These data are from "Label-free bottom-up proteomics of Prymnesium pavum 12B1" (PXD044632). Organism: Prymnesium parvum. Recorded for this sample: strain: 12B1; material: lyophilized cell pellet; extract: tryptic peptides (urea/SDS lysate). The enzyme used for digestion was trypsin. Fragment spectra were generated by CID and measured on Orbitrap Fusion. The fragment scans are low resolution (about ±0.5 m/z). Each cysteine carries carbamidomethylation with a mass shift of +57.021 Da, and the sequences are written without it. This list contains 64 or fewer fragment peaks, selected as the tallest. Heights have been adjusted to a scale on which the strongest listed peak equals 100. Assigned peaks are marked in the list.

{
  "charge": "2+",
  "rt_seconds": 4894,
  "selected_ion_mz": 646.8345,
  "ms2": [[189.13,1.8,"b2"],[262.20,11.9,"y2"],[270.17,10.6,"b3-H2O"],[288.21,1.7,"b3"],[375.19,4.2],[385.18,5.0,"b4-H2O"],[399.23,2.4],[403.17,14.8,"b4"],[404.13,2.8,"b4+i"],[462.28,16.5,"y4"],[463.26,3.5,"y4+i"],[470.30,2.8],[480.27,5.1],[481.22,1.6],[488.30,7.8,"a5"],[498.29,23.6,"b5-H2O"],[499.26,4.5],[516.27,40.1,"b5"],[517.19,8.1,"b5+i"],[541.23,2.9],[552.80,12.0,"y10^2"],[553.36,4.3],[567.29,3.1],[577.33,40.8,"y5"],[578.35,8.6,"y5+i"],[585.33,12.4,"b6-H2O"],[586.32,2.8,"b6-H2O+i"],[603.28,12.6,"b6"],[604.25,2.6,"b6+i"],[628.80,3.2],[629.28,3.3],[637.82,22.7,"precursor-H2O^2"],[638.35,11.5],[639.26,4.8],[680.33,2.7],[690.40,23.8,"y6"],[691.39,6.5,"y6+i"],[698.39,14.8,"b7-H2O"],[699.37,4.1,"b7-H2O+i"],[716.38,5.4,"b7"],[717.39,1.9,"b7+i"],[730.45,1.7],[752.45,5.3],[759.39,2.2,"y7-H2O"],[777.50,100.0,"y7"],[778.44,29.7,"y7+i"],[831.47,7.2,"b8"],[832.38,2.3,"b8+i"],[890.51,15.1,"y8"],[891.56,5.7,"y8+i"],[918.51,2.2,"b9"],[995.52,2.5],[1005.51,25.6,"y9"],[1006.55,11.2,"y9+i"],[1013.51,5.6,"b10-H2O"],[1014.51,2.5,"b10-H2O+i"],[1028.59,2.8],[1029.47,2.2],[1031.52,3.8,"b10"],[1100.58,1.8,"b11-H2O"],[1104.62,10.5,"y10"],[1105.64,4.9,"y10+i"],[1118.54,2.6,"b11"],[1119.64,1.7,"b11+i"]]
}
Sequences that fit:
#1 STVDISIDSLSR, firm
Modifications: none | Calculated mass: 1291.6620 Da | Cleavages seen: 10 of 11 | From protein: Enoyl reductase (ER) domain-containing protein (AB1Y20_014474, A0AB34IGV4) | Species: Prymnesium parvum | Measured neutral mass: 1291.654 Da